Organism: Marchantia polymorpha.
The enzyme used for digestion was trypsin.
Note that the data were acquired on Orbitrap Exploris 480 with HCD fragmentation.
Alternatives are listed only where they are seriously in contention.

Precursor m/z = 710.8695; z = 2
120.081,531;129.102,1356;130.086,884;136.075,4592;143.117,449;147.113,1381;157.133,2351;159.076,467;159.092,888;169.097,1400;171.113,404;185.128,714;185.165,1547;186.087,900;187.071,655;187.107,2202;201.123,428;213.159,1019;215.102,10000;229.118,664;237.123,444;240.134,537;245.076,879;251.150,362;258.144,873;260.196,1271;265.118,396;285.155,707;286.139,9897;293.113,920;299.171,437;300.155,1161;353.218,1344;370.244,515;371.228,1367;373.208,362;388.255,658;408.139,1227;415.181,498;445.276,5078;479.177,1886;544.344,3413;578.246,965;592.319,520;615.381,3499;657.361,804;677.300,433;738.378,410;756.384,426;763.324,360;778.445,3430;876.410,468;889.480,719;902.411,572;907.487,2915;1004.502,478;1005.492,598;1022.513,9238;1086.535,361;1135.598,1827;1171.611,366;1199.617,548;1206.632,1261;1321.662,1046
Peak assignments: 147.113 (y1), 260.196 (y2), 388.255 (y3), 445.276 (y4), 544.344 (y5), 615.381 (y6), 778.445 (y7), 907.487 (y8), 1022.513 (y9), 1135.598 (y10), 1206.632 (y11), 1321.662 (y12), 215.102 (b2), 286.139 (b3), 129.102 (y1-H2O), 130.086 (y1-NH3), 370.244 (y3-H2O), 371.228 (y3-NH3), 889.480 (y8-H2O), 1004.502 (y9-H2O), 1005.492 (y9-NH3), 187.107 (a2), 258.144 (a3), 143.117 (AV-CO internal), 157.133 (AI-CO internal), 159.076 (DA-CO internal), 171.113 (AV internal), 185.128 (AI internal), 186.087 (GQ internal), 187.071 (DA internal), 201.123 (ID-CO internal), 229.118 (ID internal), 245.076 (DE internal), 265.118 (EY-CO internal), 285.155 (VGQ internal), 293.113 (EY internal), 299.171 (GQL internal), 300.155 (DAI internal), 408.139 (DEY internal), 415.181 (DAID internal), 479.177 (DEYA internal), 136.075 (imm. Y)
Sequence: VDAIDEYAVGQLK (99%)
Modified residues: none; Mass error: -0.1 ppm; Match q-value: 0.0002; Measured neutral mass: 1419.724 Da; Cleavage: one end was not made by the enzyme